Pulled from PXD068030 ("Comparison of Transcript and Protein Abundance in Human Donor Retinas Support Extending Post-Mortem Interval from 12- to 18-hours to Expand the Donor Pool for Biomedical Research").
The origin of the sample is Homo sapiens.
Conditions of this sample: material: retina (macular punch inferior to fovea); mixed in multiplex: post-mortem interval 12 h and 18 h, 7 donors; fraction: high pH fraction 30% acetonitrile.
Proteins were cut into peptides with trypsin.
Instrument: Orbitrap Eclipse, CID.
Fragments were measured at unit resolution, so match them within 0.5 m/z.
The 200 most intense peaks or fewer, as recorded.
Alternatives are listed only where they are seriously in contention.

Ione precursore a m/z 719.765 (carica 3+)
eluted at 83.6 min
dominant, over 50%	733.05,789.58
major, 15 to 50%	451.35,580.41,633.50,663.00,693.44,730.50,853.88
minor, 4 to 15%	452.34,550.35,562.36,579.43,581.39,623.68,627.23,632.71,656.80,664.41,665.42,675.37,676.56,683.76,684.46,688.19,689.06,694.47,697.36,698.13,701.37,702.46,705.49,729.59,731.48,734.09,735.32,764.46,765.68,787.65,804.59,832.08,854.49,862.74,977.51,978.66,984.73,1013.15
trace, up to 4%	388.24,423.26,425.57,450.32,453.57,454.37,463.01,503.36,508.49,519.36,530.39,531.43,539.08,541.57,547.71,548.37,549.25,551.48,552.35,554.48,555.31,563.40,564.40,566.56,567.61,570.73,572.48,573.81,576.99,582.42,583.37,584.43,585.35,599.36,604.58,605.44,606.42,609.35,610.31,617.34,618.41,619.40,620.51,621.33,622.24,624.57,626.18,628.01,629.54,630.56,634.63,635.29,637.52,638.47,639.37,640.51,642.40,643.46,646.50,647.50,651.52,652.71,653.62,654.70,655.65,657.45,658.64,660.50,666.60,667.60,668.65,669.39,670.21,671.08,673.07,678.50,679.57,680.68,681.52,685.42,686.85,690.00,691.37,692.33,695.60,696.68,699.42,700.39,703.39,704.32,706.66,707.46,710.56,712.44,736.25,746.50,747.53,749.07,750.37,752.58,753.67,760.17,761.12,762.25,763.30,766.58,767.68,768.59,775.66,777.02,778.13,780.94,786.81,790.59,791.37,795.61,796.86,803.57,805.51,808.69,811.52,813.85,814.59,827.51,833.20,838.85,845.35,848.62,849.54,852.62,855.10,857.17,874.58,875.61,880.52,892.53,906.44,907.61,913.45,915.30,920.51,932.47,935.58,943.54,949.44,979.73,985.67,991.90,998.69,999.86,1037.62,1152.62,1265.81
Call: [+304.2071]-PGASLPPLDLQALEK[+304.2071]
Probability correct: 99%
PTMs: a TMTpro tag on the N-terminus and a TMTpro tag on K15
Calculated monoisotopic mass: 2156.2702 Da
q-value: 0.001
Protein: Pyruvate carboxylase, mitochondrial (PC, P11498)
Observed mass: 2156.273 Da
Order not fixed by the main ion series: P1-A3, S4-L5, P7-L8, D9-L10
Ion assignments: 451.35: y1 | 580.41: y2 | 693.44: y3 | 764.46: y4 | 892.53: y5 | 530.39: b3 | 730.50: b5 | 827.51: b6 | 1037.62: b8 | 1265.81: b10 | 633.50: b10++ | 733.05: b12++ | 789.58: b13++ | 853.88: b14++ | 675.37: y3-H2O | 452.34: y1 isotope | 581.39: y2 isotope | 676.56: y3-H2O isotope | 694.47: y3 isotope | 731.48: b5 isotope